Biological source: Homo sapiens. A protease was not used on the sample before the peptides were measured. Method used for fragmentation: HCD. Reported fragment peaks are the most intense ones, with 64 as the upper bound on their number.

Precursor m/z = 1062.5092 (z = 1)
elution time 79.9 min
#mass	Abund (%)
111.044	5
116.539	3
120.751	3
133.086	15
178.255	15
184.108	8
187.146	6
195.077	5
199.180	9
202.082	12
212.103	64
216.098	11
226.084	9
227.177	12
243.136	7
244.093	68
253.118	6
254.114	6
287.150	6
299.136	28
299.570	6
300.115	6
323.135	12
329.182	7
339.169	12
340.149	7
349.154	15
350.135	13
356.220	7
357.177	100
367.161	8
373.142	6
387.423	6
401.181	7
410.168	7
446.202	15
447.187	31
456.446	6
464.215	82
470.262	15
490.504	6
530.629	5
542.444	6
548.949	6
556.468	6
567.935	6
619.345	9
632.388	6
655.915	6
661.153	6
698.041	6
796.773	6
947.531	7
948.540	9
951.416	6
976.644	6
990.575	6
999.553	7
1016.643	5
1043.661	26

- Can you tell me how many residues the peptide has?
  Number of residues: 9.

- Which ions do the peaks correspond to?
  253.118 (y2 +SF), 367.161 (y3 +N), 464.215 (y4 +P), 244.093 (b2 +NE), 357.177 (b3 +L), 470.262 (b4 +L), 446.202 (y4-H2O), 447.187 (y4-NH3), 216.098 (a2), 329.182 (a3), 184.108 (PN-CO internal), 199.180 (LL-CO internal), 202.082 (NS internal), 212.103 (PN internal), 227.177 (LL internal), 243.136 (EL internal), 299.136 (PNS internal), 356.220 (ELL internal)

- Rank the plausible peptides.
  {"NELLEPNSF": "almost certain, 99%"}

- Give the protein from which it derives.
  ETS-related transcription factor Elf-1 (ELF1, P32519), residues 611 to 619.

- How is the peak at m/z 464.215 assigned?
  m/z 464.215, ion y4, the last 4 residues (PNSF), charge 1+.